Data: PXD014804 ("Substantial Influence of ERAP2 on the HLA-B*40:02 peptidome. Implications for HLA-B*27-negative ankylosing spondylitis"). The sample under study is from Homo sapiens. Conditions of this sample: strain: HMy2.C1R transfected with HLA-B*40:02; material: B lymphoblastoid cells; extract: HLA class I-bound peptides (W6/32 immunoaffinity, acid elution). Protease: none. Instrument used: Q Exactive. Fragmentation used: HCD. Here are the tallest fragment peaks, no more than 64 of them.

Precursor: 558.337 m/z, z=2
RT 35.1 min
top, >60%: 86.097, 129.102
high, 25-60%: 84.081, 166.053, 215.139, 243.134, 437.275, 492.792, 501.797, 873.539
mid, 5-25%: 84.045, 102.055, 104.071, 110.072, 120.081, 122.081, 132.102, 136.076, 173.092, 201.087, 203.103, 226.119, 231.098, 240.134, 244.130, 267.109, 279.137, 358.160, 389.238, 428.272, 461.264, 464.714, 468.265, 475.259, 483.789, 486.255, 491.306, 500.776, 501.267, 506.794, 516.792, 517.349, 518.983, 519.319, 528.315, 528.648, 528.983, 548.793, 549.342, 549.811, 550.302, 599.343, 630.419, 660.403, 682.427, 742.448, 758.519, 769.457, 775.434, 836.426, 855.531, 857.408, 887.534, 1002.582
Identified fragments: 132.102 [y1+] | 389.238 [y3+] | 630.419 [y5+] | 758.519 [y6+] | 873.539 [y7+] | 437.275 [y7++] | 1002.582 [y8+] | 501.797 [y8++] | 243.134 [b2+] | 358.160 [b3+] | 486.255 [b4+] | 599.343 [b5+] | 855.531 [b7+] | 428.272 [b7++] | 492.792 [b8++] | 483.789 [b8-H2O++] | 215.139 [a2+] | 549.342 [precursor-H2O++] | 244.130 [int DK] | 84.045 [immonium E-H2O] | 84.081 [immonium K-NH3] | 86.097 [immonium L/I] | 102.055 [immonium E]
Shortlist: {"IEDKLKKEL": "99%"}
Mods: none
Share of listed intensity explained: 51%
Bond coverage: 8 of 8
Source protein: Golgin subfamily B member 1 (GOLGB1, Q14789)
Stretches of unproven order: none